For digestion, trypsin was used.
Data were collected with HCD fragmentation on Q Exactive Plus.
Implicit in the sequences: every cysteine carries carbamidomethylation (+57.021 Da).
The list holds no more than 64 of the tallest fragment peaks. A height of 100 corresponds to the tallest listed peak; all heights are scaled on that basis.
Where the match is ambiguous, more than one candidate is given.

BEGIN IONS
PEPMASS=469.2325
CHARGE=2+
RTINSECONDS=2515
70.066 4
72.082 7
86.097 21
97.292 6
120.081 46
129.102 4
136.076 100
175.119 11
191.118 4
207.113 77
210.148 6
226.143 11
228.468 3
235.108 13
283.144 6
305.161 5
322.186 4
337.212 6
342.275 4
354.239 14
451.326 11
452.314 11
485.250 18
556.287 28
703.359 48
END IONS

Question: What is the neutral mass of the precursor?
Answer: 936.450 Da, calculated as (m/z − 1.00728) × 2.

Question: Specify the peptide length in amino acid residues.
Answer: Residues: 7.

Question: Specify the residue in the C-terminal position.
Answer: Arginine (R)

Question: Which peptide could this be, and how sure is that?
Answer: AYFAYFR (99%)

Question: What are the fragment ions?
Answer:
immonium Y	136.08
a2	207.11
y5	703.36
immonium F	120.08
y4	556.29
y3	485.25
b2	235.11
y1	175.12
y2-NH3	305.16
y2	322.19